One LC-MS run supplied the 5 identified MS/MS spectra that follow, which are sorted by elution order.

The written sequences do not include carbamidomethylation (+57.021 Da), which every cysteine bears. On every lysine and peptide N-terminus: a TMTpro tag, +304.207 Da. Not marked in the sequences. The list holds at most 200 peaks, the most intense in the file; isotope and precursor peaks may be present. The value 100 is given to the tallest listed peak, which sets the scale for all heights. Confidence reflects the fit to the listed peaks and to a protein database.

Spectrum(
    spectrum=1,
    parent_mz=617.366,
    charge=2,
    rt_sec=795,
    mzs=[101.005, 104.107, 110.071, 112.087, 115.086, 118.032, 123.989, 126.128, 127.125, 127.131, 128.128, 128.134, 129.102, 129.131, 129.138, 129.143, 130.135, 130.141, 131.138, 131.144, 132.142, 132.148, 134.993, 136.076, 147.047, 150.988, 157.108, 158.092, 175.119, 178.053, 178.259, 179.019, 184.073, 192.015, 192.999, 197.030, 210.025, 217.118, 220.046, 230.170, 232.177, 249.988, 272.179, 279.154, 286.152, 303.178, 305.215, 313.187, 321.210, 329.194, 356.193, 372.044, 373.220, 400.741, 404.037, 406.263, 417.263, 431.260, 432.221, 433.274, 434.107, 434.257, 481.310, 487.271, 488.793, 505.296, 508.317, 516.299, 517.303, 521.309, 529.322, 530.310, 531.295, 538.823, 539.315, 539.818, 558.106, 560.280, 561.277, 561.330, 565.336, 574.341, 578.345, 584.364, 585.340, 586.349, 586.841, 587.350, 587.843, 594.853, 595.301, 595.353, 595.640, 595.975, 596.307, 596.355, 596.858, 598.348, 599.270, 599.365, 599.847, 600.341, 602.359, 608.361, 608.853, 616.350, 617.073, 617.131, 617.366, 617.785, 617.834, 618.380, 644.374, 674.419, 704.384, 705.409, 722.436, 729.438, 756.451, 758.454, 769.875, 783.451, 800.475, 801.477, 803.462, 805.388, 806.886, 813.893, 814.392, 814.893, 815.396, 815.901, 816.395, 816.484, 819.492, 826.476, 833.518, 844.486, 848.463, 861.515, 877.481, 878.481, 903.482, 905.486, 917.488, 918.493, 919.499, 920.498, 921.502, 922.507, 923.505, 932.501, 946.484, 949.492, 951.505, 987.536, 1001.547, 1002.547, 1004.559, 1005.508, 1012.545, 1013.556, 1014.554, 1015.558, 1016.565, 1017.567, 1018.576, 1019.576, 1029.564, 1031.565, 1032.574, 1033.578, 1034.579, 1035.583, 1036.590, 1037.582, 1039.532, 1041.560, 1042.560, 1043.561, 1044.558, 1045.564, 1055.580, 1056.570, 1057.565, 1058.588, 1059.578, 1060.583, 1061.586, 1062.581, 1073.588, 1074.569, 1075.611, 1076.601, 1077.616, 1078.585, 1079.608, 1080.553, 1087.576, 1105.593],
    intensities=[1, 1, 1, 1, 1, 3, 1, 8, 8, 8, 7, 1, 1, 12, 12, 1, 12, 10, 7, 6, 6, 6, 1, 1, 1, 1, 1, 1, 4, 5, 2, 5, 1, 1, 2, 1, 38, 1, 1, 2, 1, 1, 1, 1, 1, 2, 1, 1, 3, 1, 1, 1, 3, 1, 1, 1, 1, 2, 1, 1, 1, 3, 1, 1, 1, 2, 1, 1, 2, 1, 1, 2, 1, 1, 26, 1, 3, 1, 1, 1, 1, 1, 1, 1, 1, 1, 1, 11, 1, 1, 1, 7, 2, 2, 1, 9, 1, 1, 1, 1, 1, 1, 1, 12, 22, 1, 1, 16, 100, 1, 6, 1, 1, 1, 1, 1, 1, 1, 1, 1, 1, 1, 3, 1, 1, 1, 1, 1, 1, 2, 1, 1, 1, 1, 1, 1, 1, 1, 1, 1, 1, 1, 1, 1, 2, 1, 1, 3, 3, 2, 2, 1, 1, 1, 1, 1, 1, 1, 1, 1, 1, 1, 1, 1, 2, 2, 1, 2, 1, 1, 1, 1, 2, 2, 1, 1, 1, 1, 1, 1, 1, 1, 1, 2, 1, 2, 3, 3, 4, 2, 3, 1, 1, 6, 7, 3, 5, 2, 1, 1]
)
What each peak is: 175.12 is y1 +R, 373.22 is y3 +PT, 529.32 is y4 +R, 729.44 is y6 +LS, 800.48 is y7 +A, 400.74 is y7^2, 434.26 is b1 +E, 505.30 is b2 +A, 705.41 is b4 +LS, 861.52 is b5 +R, 431.26 is b5^2, 530.31 is b7^2 +PT, 157.11 is y1-H2O, 158.09 is y1-NH3, 356.19 is y3-NH3, 598.35 is y5-H2O, 783.45 is y7-NH3, 844.49 is b5-NH3, 521.31 is b7-H2O^2, 406.26 is a1, 833.52 is a5, 608.36 is precursor-H2O^2, 608.85 is precursor-NH3^2, 617.37 is precursor^2, 112.09 is imm R-NH3, 305.22 is intact tag, 126.13 is tag reporter, 127.13 is tag reporter, 127.13 is tag reporter, 128.13 is tag reporter, 128.13 is tag reporter, 129.13 is tag reporter, 129.14 is tag reporter, 129.14 is tag reporter, 130.14 is tag reporter, 130.14 is tag reporter, 131.14 is tag reporter, 131.14 is tag reporter, 132.14 is tag reporter, 132.15 is tag reporter, 801.48 is y7 isotope
Peptide candidates:
#1 EALSRPTR | highly likely
Elemental formula: C46[13C]7H93N15[15N]2O16; Explained intensity: 48%

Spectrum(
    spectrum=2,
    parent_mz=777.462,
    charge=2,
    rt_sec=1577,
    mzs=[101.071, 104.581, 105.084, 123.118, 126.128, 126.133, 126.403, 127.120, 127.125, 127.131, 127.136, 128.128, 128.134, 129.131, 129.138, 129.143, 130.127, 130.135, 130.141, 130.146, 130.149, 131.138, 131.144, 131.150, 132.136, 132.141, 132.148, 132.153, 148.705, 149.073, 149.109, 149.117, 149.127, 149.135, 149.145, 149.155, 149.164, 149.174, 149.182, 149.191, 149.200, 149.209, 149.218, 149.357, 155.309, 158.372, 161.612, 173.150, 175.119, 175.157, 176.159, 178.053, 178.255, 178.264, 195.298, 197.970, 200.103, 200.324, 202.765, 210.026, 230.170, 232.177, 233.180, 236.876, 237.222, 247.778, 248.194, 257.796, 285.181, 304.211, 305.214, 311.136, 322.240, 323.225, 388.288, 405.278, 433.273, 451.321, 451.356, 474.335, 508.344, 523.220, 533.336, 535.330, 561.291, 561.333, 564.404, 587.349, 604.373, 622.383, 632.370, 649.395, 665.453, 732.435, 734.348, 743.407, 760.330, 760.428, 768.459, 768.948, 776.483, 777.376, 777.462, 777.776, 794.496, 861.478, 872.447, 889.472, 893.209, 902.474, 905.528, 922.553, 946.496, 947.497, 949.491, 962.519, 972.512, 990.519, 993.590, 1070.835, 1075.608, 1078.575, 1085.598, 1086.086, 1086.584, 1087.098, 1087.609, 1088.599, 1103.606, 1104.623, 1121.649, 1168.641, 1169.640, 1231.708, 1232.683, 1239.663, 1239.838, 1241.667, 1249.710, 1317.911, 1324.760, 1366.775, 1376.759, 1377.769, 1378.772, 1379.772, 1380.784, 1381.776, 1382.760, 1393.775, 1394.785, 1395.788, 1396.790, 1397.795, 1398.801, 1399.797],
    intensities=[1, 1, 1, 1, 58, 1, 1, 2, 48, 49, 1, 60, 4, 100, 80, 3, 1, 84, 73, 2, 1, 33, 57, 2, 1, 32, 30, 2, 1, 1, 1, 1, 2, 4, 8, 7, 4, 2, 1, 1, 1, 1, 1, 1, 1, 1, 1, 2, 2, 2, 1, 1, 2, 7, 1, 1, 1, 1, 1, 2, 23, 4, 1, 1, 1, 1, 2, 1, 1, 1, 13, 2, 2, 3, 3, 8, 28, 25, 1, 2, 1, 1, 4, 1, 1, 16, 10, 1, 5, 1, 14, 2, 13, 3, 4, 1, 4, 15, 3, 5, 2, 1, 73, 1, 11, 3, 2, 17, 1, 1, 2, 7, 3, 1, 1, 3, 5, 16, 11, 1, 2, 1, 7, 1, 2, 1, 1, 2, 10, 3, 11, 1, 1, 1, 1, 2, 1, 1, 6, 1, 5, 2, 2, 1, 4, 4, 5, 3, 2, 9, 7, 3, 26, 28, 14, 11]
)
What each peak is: 451.32 is y1 +K, 564.40 is y2 +L, 665.45 is y3 +T, 794.50 is y4 +E, 922.55 is y5 +Q, 993.59 is y6 +A, 1121.65 is y7 +Q, 433.27 is b1 +Q, 561.33 is b2 +Q, 632.37 is b3 +A, 760.43 is b4 +Q, 889.47 is b5 +E, 990.52 is b6 +T, 1103.61 is b7 +L, 776.48 is y4-H2O, 905.53 is y5-NH3, 1104.62 is y7-NH3, 743.41 is b4-NH3, 872.45 is b5-NH3, 972.51 is b6-H2O, 1085.60 is b7-H2O, 405.28 is a1, 533.34 is a2, 604.37 is a3, 732.44 is a4, 861.48 is a5, 962.52 is a6, 1075.61 is a7, 768.46 is precursor-H2O^2, 768.95 is precursor-NH3^2, 777.46 is precursor^2, 200.10 is int. QA, 101.07 is imm Q, 305.21 is intact tag, 126.13 is tag reporter, 126.13 is tag reporter, 127.12 is tag reporter, 127.13 is tag reporter, 127.13 is tag reporter, 127.14 is tag reporter, 128.13 is tag reporter, 128.13 is tag reporter, 129.13 is tag reporter, 129.14 is tag reporter, 129.14 is tag reporter, 130.14 is tag reporter, 130.14 is tag reporter, 130.15 is tag reporter, 131.14 is tag reporter, 131.14 is tag reporter, 131.15 is tag reporter, 132.14 is tag reporter, 132.14 is tag reporter, 132.15 is tag reporter, 132.15 is tag reporter
Peptide candidates:
#1 QQAQETLK | almost certain
Elemental formula: C55[13C]14H118N14[15N]4O21; Explained intensity: 78%

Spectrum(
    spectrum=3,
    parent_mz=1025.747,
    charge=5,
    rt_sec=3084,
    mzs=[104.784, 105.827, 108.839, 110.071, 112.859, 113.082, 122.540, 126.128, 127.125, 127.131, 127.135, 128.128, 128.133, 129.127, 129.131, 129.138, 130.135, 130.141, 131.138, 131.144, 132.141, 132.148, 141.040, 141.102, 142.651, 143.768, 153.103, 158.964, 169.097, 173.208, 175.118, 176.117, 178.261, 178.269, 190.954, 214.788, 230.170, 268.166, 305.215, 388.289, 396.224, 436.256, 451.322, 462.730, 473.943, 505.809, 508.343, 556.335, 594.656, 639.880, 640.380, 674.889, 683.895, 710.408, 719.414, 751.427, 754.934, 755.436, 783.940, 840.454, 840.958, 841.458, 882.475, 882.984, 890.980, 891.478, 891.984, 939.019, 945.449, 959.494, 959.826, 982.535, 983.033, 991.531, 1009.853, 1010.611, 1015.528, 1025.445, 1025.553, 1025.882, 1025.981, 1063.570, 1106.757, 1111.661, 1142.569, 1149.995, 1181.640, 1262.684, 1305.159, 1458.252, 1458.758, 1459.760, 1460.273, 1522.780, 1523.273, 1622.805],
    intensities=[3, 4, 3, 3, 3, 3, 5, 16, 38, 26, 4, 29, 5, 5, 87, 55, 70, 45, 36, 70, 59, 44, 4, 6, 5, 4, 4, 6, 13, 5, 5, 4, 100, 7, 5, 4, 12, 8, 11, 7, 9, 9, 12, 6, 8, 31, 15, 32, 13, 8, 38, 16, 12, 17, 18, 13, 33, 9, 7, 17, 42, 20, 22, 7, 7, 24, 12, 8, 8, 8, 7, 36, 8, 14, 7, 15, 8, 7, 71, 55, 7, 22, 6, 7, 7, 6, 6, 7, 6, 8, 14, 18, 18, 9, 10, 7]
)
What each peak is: 451.32 is y1 +K, 508.34 is y2 +G, 751.43 is y4 +NE, 1063.57 is y7 +PNT, 1305.16 is y17^2, 959.49 is y20^3 +PAV, 1522.78 is y22^2 +PA, 1015.53 is y22^3, 1010.61 is b4, 505.81 is b4^2, 1111.66 is b5 +T, 556.34 is b5^2, 640.38 is b7^2 +PA, 683.90 is b8^2 +S, 719.41 is b9^2 +A, 754.93 is b10^2 +A, 840.96 is b12^2 +GD, 891.48 is b13^2 +T, 991.53 is b15^2 +LS, 674.89 is b8-H2O^2, 710.41 is b9-H2O^2, 882.48 is b13-H2O^2, 939.02 is b14-H2O^2, 982.54 is b15-H2O^2, 141.10 is int. PA-CO, 169.10 is int. PA, 268.17 is int. VPA, 396.22 is int. PAVQ, 436.26 is int. PAPAV, 110.07 is imm H, 305.22 is intact tag, 126.13 is tag reporter, 127.13 is tag reporter, 127.13 is tag reporter, 127.14 is tag reporter, 128.13 is tag reporter, 128.13 is tag reporter, 129.13 is tag reporter, 129.13 is tag reporter, 129.14 is tag reporter, 130.14 is tag reporter, 130.14 is tag reporter, 131.14 is tag reporter, 131.14 is tag reporter, 132.14 is tag reporter, 132.15 is tag reporter, 755.44 is b10^2 isotope, 841.46 is b12^2 isotope, 882.98 is b13-H2O^2 isotope, 891.98 is b13^2 isotope, 959.83 is y20^3 isotope, 983.03 is b15-H2O^2 isotope, 1523.27 is y22^2 isotope
Peptide candidates:
#1 TKGDTPASAAGDTLSVPAPAVQHEDTIKTECPNTNEGK | highly likely
Elemental formula: C194[13C]28H363N51[15N]8O75S; Explained intensity: 70%

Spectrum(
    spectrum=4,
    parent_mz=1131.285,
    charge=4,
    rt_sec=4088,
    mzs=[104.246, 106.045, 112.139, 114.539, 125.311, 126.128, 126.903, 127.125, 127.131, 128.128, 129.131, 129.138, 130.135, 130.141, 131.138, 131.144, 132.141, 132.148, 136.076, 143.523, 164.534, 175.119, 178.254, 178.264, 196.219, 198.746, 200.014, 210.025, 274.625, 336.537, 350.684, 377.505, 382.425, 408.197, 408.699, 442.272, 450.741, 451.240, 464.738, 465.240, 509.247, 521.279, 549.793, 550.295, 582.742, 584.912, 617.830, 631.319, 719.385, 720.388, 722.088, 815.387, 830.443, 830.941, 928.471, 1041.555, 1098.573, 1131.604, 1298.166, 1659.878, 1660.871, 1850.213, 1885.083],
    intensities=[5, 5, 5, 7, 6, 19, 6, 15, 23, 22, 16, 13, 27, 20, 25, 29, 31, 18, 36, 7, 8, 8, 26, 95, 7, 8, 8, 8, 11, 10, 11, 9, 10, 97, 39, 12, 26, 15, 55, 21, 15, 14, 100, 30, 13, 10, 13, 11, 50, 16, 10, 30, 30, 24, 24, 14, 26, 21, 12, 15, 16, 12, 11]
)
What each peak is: 175.12 is y1 +R, 509.25 is y4 +GYN, 719.39 is y6 +PI, 1659.88 is y11, 830.44 is y11^2, 442.27 is b1 +H, 350.68 is b3^2 +EE, 815.39 is b4 +D, 408.20 is b4^2, 928.47 is b5 +L, 464.74 is b5^2, 1041.56 is b6 +L, 521.28 is b6^2, 1098.57 is b7 +G, 549.79 is b7^2, 631.32 is b8^2 +Y, 136.08 is imm Y, 126.13 is tag reporter, 127.13 is tag reporter, 127.13 is tag reporter, 128.13 is tag reporter, 129.13 is tag reporter, 129.14 is tag reporter, 130.14 is tag reporter, 130.14 is tag reporter, 131.14 is tag reporter, 131.14 is tag reporter, 132.14 is tag reporter, 132.15 is tag reporter, 408.70 is b4^2 isotope, 465.24 is b5^2 isotope, 550.30 is b7^2 isotope, 720.39 is y6 isotope, 830.94 is y11^2 isotope, 1660.87 is y11 isotope
Peptide candidates:
#1 HEEDLLGYYVDCCVAGTNM[Oxidation]WEPCNHKPIGYNR | highly likely
Elemental formula: C184[13C]14H295N49[15N]4O60S4; Explained intensity: 71%

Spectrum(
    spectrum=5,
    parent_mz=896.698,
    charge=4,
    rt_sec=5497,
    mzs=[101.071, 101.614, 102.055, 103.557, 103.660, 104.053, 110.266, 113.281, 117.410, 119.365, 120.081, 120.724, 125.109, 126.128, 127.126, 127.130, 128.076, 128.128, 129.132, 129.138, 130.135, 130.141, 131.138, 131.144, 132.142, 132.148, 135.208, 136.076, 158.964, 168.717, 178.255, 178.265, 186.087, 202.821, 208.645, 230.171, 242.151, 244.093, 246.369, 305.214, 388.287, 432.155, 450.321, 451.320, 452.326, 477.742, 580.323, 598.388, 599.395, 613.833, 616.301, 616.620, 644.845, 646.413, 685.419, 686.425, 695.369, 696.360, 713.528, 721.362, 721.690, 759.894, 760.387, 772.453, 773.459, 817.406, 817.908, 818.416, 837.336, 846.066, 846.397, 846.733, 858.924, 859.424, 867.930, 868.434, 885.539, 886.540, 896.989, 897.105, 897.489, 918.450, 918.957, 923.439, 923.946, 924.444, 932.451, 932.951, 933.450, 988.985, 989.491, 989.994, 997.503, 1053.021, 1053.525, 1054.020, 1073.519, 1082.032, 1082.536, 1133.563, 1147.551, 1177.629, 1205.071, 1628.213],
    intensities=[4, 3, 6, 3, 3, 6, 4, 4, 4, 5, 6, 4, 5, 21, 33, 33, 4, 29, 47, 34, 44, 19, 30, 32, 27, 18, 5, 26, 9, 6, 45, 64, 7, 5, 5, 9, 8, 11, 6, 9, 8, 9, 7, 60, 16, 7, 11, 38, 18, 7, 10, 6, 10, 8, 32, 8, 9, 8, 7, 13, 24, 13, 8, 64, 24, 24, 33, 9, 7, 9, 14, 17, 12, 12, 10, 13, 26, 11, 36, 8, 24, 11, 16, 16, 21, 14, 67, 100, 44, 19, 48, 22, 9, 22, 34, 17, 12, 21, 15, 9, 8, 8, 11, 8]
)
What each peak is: 451.32 is y1 +K, 598.39 is y2 +F, 685.42 is y3 +S, 772.45 is y4 +S, 885.54 is y5 +L, 1177.63 is y7 +EY, 646.41 is b3 +LLD, 580.32 is b7^2, 644.85 is b8^2 +E, 695.37 is b9^2 +T, 759.89 is b10^2 +E, 817.41 is b11^2 +D, 867.93 is b12^2 +T, 932.45 is b13^2 +E, 988.99 is b14^2 +L, 1053.02 is b15^2 +Q, 858.92 is b12-H2O^2, 923.44 is b13-H2O^2, 923.95 is b13-NH3^2, 186.09 is int. QG, 242.15 is int. LQ, 244.09 is int. QD, 432.16 is int. GMNE, 101.07 is imm Q, 102.06 is imm E, 104.05 is imm M, 120.08 is imm F, 136.08 is imm Y, 305.21 is intact tag, 126.13 is tag reporter, 127.13 is tag reporter, 127.13 is tag reporter, 128.13 is tag reporter, 129.13 is tag reporter, 129.14 is tag reporter, 130.14 is tag reporter, 130.14 is tag reporter, 131.14 is tag reporter, 131.14 is tag reporter, 132.14 is tag reporter, 132.15 is tag reporter, 452.33 is y1 isotope, 599.40 is y2 isotope, 686.43 is y3 isotope, 773.46 is y4 isotope, 817.91 is b11^2 isotope, 818.42 is b11^2 2nd isotope, 859.42 is b12-H2O^2 isotope, 868.43 is b12^2 isotope, 886.54 is y5 isotope, 924.44 is b13-NH3^2 isotope, 932.95 is b13^2 isotope, 933.45 is b13^2 2nd isotope, 1053.53 is b15^2 isotope, 1054.02 is b15^2 2nd isotope
Peptide candidates:
#1 LLDRNQDETEDTELQGMNEYLSSFK | almost certain
Elemental formula: C141[13C]14H245N35[15N]4O55S; Explained intensity: 68%

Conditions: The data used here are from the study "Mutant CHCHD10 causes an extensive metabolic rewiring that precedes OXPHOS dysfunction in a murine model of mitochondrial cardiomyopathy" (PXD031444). The sample was sourced from Mus musculus. Sample details: material: heart. Proteolysis: trypsin. For these measurements the instrument was Orbitrap Fusion Lumos and fragmentation was done by HCD.